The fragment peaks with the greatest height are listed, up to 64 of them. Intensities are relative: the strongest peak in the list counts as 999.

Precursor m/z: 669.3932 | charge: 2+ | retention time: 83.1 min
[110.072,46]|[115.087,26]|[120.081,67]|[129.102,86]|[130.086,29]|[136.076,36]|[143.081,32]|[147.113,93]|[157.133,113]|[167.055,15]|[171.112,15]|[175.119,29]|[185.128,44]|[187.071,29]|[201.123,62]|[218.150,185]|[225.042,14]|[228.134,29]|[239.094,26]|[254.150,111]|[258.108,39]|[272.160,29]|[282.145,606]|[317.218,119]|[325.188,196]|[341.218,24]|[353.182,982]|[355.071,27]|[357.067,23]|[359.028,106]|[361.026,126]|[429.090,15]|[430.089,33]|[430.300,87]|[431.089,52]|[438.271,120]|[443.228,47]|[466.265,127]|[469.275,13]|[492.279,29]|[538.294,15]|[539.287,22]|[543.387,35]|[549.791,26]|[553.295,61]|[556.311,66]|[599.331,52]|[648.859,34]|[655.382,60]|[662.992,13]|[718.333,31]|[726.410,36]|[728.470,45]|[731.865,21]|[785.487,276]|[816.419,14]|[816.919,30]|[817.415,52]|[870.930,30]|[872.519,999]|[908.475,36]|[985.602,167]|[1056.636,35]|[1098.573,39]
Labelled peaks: 147.113 -> y1, 218.150 -> y2, 317.218 -> y3, 430.300 -> y4, 543.387 -> y5, 728.470 -> y7, 785.487 -> y8, 872.519 -> y9, 985.602 -> y10, 1056.636 -> y11, 282.145 -> b3, 353.182 -> b4, 466.265 -> b5, 553.295 -> b6, 908.475 -> b10, 129.102 -> y1-18, 130.086 -> y1-17, 201.123 -> y2-17, 254.150 -> a3, 325.188 -> a4, 438.271 -> a5, 157.133 -> internal-AI-28, 171.112 -> internal-AV, 185.128 -> internal-AI, 272.160 -> internal-AIS
Rank 1: [Gln->pyro-Glu]-QAVAISGGQILVAK (99%)
Modifications: cyclisation to pyroglutamate on the N-terminus | Calculated mass: 1336.7715 Da | Matched intensity: 77%

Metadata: Organism(s): Homo sapiens. Sample conditions: strain: U2OS; treatment: hydroxyurea; time: 2 h; extract: His10-SUMO-2 conjugate purification (denaturing). Proteolytic enzyme: trypsin. Tandem mass spectra were obtained by HCD.